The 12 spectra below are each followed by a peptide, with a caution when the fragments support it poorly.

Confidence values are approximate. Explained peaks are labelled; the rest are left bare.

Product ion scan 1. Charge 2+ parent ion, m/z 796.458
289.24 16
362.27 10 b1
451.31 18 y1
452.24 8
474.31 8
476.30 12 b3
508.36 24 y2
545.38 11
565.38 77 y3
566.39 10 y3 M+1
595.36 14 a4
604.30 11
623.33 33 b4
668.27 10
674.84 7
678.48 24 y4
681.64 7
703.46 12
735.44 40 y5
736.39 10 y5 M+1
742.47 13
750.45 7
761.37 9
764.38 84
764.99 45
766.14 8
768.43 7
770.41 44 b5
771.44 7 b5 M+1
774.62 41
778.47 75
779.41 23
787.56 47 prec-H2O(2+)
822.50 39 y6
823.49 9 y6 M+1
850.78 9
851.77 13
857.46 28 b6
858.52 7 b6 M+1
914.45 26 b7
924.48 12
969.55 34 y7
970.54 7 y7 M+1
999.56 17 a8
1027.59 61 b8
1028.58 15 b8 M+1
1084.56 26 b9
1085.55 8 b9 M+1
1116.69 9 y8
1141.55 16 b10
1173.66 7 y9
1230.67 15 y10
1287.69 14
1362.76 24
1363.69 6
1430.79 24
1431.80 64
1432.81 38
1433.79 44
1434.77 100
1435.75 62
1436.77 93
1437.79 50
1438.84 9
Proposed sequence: (tmtpro)-GGGFFSGLGGK(tmtpro)
ID confidence: 99%
PTMs: a TMTpro tag on the N-terminus and a TMTpro tag on K11; Molecular formula: C61[13C]14H116N14[15N]4O19; Monoisotopic mass: 1590.9015 Da; Precursor neutral mass: 1590.901 Da

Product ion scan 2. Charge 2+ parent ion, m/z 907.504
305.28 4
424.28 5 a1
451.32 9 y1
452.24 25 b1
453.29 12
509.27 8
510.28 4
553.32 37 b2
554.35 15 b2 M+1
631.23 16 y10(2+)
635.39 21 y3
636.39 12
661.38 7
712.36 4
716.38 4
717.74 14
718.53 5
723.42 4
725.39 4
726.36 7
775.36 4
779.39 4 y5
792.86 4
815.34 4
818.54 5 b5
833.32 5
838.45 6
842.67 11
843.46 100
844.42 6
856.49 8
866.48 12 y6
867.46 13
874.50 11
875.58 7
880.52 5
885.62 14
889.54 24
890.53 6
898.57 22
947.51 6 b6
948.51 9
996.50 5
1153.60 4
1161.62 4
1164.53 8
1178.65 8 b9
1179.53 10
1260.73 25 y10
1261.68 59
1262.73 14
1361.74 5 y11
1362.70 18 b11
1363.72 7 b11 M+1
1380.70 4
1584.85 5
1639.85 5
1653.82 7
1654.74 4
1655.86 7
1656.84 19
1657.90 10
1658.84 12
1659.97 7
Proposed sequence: (tmtpro)-FTPPAESGSPSK(tmtpro) picked at isotope +1
ID confidence: 99%
PTMs: a TMTpro tag on the N-terminus and a TMTpro tag on K12; Molecular formula: C69[13C]14H131N15[15N]4O25; Monoisotopic mass: 1811.9915 Da; Precursor neutral mass: 1812.993 Da (M+1 peak)

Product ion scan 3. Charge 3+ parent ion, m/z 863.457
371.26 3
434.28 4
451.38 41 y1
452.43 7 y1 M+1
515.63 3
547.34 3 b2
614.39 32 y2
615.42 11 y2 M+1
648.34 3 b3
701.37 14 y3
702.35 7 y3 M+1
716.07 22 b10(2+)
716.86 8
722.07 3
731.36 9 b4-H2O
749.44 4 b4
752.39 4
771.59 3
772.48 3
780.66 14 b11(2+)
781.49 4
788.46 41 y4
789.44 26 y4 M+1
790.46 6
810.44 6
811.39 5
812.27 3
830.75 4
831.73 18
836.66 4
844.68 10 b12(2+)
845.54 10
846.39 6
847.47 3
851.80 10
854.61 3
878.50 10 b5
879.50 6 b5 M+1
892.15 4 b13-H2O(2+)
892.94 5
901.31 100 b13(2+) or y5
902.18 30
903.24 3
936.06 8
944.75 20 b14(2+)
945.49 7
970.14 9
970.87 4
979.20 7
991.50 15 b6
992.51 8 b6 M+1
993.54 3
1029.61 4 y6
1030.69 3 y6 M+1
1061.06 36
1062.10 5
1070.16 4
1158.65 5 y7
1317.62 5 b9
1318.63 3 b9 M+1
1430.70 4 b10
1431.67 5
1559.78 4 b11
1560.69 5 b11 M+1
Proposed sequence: (tmtpro)-ELTTEIDN(-nh3)NIEQISSYK(tmtpro)
ID confidence: 35%
Could also be: (tmtpro)-ELTTEIDNN(-nh3)IEQISSYK(tmtpro), 35%
Precursor neutral mass: 2587.349 Da

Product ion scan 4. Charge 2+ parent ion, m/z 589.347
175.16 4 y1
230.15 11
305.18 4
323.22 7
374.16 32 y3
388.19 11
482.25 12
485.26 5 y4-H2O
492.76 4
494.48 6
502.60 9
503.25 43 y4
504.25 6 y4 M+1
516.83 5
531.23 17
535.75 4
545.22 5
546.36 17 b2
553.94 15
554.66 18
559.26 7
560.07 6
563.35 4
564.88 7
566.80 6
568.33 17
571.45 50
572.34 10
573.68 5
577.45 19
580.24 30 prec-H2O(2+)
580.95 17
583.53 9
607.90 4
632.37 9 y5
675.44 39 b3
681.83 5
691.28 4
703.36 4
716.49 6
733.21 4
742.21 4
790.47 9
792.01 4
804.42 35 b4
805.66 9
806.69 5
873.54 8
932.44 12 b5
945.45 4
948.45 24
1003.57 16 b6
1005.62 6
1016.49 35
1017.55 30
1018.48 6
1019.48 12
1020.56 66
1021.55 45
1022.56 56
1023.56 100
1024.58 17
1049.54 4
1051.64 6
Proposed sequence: K(tmtpro)LEEQAR
ID confidence: 60%
Precursor neutral mass: 1176.679 Da

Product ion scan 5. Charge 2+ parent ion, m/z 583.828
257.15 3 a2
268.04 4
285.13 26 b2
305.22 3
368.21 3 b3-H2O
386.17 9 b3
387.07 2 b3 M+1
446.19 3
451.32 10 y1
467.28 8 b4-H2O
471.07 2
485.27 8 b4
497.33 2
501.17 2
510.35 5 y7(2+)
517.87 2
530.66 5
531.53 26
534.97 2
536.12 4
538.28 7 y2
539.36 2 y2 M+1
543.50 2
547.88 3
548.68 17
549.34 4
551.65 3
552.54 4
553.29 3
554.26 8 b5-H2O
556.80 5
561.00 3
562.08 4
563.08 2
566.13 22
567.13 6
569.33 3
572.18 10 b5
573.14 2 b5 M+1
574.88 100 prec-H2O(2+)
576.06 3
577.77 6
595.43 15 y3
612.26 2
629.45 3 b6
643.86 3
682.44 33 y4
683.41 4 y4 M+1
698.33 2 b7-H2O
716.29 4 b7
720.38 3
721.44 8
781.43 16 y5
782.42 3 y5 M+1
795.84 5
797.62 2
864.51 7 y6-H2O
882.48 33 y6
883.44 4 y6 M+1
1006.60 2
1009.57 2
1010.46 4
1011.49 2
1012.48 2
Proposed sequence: FHTVSGSK(tmtpro)
ID confidence: 99%
PTMs: a TMTpro tag on K8; Molecular formula: C46[13C]7H84N12[15N]2O15; Monoisotopic mass: 1165.6416 Da; Precursor neutral mass: 1165.641 Da

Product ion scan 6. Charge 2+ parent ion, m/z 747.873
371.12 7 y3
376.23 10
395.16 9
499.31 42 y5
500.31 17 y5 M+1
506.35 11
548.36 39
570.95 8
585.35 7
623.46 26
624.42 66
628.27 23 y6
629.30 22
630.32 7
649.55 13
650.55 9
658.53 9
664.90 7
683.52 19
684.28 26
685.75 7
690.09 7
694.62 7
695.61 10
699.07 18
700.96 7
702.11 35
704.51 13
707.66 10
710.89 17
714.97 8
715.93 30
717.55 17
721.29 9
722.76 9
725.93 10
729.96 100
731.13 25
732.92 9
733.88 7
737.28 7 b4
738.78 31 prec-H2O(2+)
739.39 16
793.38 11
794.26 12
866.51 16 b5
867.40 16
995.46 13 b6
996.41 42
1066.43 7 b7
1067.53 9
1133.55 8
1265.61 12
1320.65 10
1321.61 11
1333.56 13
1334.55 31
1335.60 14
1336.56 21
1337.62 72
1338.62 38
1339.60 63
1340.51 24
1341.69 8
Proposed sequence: (tmtpro)-GSC(cam)QEEAGPVR picked at isotope +1
ID confidence: 65%
Precursor neutral mass: 1493.731 Da (M+1 peak)

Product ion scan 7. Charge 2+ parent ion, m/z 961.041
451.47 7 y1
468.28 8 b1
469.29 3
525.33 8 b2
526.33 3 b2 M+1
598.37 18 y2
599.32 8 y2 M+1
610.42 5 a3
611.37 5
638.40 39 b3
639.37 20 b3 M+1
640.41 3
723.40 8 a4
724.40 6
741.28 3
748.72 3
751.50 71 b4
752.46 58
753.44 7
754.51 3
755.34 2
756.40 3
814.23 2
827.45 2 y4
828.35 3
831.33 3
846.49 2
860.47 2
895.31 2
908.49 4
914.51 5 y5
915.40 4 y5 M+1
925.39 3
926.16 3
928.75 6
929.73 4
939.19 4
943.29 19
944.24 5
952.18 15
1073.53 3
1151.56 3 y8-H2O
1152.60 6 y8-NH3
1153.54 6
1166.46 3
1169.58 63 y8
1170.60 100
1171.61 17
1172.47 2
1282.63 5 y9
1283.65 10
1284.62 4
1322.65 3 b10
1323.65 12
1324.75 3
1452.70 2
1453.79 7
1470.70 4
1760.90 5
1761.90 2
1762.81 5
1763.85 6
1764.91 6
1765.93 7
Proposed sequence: (tmtpro)-YGLIPGTSNDFK(tmtpro) picked at isotope +1
ID confidence: 95%
PTMs: a TMTpro tag on the N-terminus and a TMTpro tag on K12; Molecular formula: C76[13C]14H140N16[15N]4O25; Monoisotopic mass: 1919.0650 Da; Precursor neutral mass: 1920.067 Da (M+1 peak)

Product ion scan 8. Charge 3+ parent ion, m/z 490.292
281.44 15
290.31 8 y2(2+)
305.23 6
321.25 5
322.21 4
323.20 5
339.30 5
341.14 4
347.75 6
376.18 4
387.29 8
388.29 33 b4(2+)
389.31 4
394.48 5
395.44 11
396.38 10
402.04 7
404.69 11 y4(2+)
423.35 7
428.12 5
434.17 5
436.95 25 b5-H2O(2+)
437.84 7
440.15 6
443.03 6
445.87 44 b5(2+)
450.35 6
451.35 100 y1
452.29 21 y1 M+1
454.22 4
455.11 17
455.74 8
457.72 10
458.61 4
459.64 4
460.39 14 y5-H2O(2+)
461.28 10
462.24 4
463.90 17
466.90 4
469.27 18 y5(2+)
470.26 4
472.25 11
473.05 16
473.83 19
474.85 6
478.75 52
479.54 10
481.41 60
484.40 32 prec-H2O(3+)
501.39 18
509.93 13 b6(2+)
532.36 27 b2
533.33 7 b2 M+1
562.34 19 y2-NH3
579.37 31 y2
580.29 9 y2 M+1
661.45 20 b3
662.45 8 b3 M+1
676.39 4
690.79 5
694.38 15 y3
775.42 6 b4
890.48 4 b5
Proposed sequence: VK(tmtpro)ENDQK(tmtpro)
ID confidence: 95%
PTMs: a TMTpro tag on K2 and a TMTpro tag on K7; Molecular formula: C51[13C]14H111N13[15N]4O20; Monoisotopic mass: 1467.8542 Da; Precursor neutral mass: 1467.854 Da

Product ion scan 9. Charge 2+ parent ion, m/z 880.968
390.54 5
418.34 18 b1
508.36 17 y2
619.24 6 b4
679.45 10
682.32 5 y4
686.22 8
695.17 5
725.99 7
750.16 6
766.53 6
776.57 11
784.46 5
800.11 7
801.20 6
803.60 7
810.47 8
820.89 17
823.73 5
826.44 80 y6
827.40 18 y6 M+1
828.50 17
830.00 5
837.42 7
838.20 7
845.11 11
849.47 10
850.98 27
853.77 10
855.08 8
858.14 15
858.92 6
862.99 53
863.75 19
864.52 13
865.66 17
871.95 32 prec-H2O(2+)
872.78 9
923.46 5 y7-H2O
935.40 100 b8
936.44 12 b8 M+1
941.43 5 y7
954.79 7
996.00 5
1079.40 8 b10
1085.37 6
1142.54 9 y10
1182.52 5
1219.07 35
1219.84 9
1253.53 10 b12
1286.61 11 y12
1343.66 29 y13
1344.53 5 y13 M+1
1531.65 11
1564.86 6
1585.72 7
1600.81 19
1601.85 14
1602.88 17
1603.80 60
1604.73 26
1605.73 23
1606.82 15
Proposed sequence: (tmtpro)-LGGSGGSN(deam)GSSSGK(tmtpro)
ID confidence: 99%
PTMs: a TMTpro tag on the N-terminus, deamidation on N8 and a TMTpro tag on K14; Molecular formula: C59[13C]14H123N17[15N]4O28; Monoisotopic mass: 1759.9198 Da; Precursor neutral mass: 1759.921 Da

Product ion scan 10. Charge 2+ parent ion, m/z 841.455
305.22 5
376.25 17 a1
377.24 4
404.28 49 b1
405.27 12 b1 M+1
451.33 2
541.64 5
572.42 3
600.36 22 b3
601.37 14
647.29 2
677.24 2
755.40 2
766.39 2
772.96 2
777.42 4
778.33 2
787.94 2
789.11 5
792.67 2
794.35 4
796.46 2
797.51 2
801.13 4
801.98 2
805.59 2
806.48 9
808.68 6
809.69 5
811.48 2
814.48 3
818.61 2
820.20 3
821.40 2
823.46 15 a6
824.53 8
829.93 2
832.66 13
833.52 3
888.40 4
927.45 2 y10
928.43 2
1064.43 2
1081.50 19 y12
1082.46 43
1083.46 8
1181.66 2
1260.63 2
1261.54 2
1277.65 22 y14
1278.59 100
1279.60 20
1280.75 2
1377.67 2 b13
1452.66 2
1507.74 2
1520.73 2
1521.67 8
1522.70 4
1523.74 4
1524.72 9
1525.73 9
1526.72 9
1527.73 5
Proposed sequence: (tmtpro)-VPVPGPGSGGNGPER picked at isotope +1
ID confidence: 99%
PTMs: a TMTpro tag on the N-terminus; Molecular formula: C66[13C]7H118N20[15N]2O23; Monoisotopic mass: 1679.8916 Da; Precursor neutral mass: 1680.895 Da (M+1 peak)

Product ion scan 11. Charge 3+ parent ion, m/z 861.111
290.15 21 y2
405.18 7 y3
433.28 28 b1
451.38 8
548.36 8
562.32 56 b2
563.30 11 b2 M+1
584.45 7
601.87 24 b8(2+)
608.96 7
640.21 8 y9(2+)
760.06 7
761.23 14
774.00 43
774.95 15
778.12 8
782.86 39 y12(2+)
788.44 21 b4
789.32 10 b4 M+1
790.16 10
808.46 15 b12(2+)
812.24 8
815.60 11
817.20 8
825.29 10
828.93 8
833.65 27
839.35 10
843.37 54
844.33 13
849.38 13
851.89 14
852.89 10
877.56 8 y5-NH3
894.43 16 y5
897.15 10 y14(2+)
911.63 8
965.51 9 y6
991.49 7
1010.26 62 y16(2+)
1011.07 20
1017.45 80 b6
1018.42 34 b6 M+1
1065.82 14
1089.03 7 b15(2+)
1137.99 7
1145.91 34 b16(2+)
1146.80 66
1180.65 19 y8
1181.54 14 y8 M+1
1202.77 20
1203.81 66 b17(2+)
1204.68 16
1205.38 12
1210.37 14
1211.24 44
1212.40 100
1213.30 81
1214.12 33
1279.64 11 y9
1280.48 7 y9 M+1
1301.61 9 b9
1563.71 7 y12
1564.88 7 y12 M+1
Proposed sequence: (tmtpro)-QEPENDQGVVSQAGK(tmtpro)DDR picked at isotope +1
ID confidence: 99%
PTMs: a TMTpro tag on the N-terminus and a TMTpro tag on K15; Molecular formula: C94[13C]14H176N28[15N]4O40; Monoisotopic mass: 2579.3073 Da; Precursor neutral mass: 2580.311 Da (M+1 peak)

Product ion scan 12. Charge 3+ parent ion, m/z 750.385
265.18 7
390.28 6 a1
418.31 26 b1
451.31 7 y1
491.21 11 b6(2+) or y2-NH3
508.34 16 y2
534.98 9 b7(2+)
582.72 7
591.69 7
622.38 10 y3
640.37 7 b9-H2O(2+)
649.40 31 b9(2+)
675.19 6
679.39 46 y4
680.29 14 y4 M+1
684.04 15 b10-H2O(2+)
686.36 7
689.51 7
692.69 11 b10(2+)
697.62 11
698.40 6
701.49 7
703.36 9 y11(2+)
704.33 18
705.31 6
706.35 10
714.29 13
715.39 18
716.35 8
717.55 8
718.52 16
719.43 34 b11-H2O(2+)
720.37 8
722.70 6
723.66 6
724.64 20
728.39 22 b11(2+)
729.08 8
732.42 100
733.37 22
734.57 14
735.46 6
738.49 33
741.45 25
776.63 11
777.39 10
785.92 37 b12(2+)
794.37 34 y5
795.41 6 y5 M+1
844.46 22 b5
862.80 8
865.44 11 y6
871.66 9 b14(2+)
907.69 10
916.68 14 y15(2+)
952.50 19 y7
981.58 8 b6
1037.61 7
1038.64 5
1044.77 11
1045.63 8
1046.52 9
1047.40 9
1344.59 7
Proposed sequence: (tmtpro)-LPSNQHSNDSAN(deam)GNGK(tmtpro)
ID confidence: 98%
PTMs: a TMTpro tag on the N-terminus, deamidation on N12 and a TMTpro tag on K16; Molecular formula: C80[13C]14H151N25[15N]4O34; Monoisotopic mass: 2248.1329 Da; Precursor neutral mass: 2248.133 Da

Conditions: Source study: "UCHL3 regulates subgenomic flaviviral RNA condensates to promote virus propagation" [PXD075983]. The sample analysed here came from Homo sapiens. Conditions of this sample: strain: HEK293; material: streptavidin pulldown of cell lysate; extract: biotinylated proteins (BASU proximity labelling, streptavidin enrichment); mixed conditions: ZIKV sfRNA-BoxB or control RNA motif, Zika virus or mock infection. Enzyme used for proteolysis: trypsin. Acquisition details: instrument Q Exactive HF, fragmentation CID. Fragment tolerance: 0.5 m/z.